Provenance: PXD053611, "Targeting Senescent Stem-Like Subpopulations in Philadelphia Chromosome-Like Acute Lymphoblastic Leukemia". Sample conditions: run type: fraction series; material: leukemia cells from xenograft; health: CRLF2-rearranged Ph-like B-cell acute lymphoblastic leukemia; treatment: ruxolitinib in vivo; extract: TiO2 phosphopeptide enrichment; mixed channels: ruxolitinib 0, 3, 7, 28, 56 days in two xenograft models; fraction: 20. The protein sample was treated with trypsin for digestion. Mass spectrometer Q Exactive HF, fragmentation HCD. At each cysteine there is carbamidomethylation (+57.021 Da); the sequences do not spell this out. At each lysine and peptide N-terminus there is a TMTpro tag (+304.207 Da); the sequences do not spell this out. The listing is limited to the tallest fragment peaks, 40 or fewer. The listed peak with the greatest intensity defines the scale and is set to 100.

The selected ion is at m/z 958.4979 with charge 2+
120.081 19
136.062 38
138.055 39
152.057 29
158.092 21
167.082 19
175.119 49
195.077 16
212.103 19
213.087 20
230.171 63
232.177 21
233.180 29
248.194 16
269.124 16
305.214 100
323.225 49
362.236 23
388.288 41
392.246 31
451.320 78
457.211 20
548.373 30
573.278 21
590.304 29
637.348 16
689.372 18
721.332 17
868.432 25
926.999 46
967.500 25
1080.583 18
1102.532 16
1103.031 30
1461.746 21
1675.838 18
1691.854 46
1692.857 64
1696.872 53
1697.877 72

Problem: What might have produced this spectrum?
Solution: SSGTSSGVLM(ox)VGPNFR (prob. 0.99)

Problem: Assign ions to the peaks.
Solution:
m/z 120.081: F immonium
m/z 158.092: y1-17
m/z 175.119: y1
m/z 269.124: internal GPN
m/z 305.214: intact tag
m/z 392.246: b1
m/z 573.278: y5-17
m/z 590.304: y5
m/z 637.348: b4
m/z 689.372: y6
m/z 868.432: b7
m/z 967.500: b8
m/z 1080.583: b9

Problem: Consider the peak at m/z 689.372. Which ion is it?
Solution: For m/z 689.372, the assignment is y6: the last 6 residues (VGPNFR), charge 1+.

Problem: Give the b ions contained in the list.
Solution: b1, b4, b7, b8 and b9.

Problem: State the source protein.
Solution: Casein kinase I isoform gamma-2 (Csnk1g2, Q8BVP5), residues 32 to 47.